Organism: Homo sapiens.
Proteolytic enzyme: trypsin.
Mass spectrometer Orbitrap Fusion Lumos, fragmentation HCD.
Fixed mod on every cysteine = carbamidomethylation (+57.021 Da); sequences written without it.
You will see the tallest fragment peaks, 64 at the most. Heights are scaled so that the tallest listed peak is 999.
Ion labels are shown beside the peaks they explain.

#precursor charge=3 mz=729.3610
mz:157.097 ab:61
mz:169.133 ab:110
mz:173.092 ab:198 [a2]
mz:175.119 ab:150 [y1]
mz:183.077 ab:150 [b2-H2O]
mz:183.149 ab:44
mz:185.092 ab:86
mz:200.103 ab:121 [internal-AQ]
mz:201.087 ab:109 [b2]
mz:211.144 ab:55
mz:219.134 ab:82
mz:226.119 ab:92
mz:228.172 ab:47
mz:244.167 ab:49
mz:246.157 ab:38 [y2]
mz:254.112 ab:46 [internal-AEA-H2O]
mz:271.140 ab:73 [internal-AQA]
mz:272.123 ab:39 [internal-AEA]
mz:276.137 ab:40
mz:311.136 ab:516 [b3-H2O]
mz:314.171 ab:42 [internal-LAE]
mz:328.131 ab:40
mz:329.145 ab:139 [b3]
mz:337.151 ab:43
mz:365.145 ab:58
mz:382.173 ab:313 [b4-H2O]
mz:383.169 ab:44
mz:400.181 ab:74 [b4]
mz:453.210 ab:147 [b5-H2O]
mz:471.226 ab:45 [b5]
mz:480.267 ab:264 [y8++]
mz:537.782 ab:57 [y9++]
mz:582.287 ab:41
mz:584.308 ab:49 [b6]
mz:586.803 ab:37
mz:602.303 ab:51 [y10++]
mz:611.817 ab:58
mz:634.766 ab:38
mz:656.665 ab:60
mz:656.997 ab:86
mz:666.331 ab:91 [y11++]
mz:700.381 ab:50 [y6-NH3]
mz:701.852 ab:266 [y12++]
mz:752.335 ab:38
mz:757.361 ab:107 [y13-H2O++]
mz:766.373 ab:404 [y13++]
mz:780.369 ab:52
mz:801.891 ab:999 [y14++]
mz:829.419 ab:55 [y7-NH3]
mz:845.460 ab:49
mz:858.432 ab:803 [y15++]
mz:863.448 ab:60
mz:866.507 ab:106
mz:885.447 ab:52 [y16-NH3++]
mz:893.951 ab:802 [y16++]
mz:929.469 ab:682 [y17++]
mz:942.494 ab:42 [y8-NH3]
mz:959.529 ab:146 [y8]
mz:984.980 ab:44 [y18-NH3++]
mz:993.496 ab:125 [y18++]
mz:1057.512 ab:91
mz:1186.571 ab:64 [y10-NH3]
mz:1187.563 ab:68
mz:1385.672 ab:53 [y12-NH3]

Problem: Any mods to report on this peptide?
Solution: No, there is none to report.

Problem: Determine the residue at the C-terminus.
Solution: Arginine (R)

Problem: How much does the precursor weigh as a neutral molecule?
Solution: Result 2185.061 Da; calc: (m/z − 1.00728) × 3.

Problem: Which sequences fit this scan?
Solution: {"EAQAALAEAQEDLESERVAR": 0.99}

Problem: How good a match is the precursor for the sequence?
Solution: theoretical_mz=729.3610; error=0.0 ppm.

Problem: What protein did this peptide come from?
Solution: Myosin-14 (MYH14, Q7Z406), residues 1132 to 1151.